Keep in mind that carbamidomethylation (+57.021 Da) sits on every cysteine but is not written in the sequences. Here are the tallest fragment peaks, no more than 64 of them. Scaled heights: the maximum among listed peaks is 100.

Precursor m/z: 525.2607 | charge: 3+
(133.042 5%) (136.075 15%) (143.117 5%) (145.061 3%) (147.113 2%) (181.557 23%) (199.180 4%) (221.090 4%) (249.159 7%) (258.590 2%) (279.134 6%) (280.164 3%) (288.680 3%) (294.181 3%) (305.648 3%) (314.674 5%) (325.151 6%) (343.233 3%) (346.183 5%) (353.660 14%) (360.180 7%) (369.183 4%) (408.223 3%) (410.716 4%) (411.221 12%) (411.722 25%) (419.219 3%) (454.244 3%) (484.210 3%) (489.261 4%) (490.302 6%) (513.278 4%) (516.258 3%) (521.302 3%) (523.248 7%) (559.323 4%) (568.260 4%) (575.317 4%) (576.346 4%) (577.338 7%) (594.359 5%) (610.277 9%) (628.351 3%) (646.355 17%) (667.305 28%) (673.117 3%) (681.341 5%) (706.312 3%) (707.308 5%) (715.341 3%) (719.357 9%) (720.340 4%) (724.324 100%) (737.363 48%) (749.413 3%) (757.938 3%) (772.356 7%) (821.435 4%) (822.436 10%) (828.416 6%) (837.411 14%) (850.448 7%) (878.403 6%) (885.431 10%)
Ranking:
#1 KLTFSCLGGSDNFK (0.99)
Mods: only the fixed ones
Precursor error: -0.2 ppm
Intensity explained: 55%
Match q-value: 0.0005
Protein: Prostaglandin E synthase 3 (Ptges3, Q9R0Q7)
Location: 35-48
Residues whose order the peaks leave open: K1-T3
Interpreted peaks: 133.042 Imm-C(cam); 145.061 GS internal; 147.113 y1; 280.164 b5-H2O 2+; 294.181 y2; 305.648 y5 2+; 325.151 y6-H2O 2+; 343.233 b3; 353.660 y7-H2O 2+; 360.180 b6-H2O 2+; 369.183 b6 2+; 408.223 y3; 490.302 b4; 523.248 y4; 559.323 b5-H2O; 577.338 b5; 610.277 y5; 667.305 y6; 706.312 y7-H2O; 719.357 b6-H2O; 720.340 b6-NH3; 724.324 y7; 737.363 b6; 837.411 y8; 850.448 b7

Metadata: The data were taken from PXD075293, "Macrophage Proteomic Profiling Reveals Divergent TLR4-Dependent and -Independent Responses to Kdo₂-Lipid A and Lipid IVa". This sample is of Mus musculus origin. Experimental condition: strain: immortalized bone-marrow-derived macrophages (iBMDM); material: cells; genotype: AOAH knockout; treatment: Pam3CSK4 priming then transfected Kdo2-lipid A (double stimulation); time: 6 h priming then 24 h transfection. Enzymatic digestion was performed using trypsin. The mass spectrometer used was LTQ Orbitrap Elite, with HCD as the fragmentation method.